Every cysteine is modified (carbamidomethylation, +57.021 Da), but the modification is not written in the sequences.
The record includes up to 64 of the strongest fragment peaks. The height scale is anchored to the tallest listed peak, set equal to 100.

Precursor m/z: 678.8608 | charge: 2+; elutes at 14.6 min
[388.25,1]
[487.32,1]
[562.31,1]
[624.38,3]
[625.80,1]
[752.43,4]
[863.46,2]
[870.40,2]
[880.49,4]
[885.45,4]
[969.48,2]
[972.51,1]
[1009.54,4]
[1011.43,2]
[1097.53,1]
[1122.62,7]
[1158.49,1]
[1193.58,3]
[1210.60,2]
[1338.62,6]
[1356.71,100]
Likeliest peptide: YALEQQHVQIK
Confidence: confident, 99%
PTMs: none
Chemical formula: C61H97N17O18
Calculated mass: 1355.7197 Da
Precursor mass error: -9.4 ppm
Explained intensity: 89%
Protein's organism: Periconia digitata
Specificity: one end was not made by the enzyme
Ion assignments: 388.25 is y(3), 487.32 is y(4), 624.38 is y(5), 752.43 is y(6), 863.46 is y(7)-NH3, 870.40 is b(7), 880.49 is y(7), 969.48 is b(8), 1009.54 is y(8), 1097.53 is b(9), 1122.62 is y(9), 1193.58 is b(10)-NH3, 1210.60 is b(10), 1356.71 is parent

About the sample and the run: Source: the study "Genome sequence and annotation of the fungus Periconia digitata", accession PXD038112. The origin of the sample is Periconia digitata. The sample: strain: Y3 (CNCM I-4278); material: mycelium. Cleavage enzyme: trypsin. The instrument used was timsTOF Pro.